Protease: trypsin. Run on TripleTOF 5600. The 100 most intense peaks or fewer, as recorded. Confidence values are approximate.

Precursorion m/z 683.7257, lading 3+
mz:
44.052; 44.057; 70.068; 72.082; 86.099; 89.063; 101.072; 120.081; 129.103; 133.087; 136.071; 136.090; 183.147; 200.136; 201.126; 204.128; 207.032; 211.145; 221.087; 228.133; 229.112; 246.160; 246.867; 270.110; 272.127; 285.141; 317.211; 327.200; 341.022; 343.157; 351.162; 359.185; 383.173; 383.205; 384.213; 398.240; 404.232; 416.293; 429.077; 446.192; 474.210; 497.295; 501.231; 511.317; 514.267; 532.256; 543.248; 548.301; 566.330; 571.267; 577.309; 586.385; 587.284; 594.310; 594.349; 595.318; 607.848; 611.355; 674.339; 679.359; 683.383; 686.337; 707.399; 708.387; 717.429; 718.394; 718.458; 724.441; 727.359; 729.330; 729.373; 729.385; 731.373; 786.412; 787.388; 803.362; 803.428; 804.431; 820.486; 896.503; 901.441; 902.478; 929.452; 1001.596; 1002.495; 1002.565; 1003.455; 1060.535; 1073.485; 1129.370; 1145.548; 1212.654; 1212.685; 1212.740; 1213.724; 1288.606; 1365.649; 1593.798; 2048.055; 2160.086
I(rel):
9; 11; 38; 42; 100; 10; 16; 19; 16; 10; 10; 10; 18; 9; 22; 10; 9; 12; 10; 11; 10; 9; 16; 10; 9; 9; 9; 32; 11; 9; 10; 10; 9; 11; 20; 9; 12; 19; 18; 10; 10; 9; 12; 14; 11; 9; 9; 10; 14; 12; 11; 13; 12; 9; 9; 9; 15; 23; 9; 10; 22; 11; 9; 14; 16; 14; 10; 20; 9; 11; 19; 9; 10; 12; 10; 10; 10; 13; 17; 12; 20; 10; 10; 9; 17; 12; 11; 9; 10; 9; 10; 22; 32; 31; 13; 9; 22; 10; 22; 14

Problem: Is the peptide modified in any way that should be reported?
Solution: No modification to report.

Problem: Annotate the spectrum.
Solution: 72.082 (imm(V)); 86.099 (imm(L/I)); 129.103 (y1-H2O); 200.136 (a2); 204.128 (y2); 228.133 (b2); 317.211 (y3); 327.200 (b3); 398.240 (b4); 416.293 (y4); 586.385 (y6); 594.310 (b6-NH3); 611.355 (b6); 707.399 (b7-NH3); 717.429 (y7); 724.441 (b7); 820.486 (b8-NH3); 1002.565 (y10); 1212.685 (y12)

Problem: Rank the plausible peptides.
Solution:
1. LNVANVLIPLGDIMGIVLGK [99%]

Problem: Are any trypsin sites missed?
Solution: It has none.

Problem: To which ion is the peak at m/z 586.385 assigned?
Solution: m/z 586.385 is labelled y6, which refers to the last 6 residues (GIVLGK), charge 1+.